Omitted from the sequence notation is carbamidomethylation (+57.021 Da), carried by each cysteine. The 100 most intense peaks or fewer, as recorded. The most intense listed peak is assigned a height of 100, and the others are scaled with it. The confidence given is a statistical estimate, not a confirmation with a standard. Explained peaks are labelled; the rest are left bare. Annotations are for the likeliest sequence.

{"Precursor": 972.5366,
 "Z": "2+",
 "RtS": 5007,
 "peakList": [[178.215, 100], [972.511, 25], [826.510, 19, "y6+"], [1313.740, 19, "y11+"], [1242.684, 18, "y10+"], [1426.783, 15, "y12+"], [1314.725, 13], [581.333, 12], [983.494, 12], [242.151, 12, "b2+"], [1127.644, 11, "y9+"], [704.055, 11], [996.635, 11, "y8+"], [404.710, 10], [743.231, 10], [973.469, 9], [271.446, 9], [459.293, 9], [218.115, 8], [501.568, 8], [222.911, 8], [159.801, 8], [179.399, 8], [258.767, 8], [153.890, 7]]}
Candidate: LQEFLADMGLPLK(gg)QVK
Confidence: probable
Other possibilities: -
Chemical formula: C88H146N22O25S | Precursor mass error: +1.9 ppm | Matched intensity: 28% | Bonds covered: 7 of 15 | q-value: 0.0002 | Protein's organism: Homo sapiens | Neutral mass: 1943.059 Da | Residues the ladder does not order: L1-Q2, E3-F4, G9-L10, P11-K16

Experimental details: Biological source: Homo sapiens. Digest: trypsin. Which instrument and fragmentation? Orbitrap Fusion Lumos and HCD.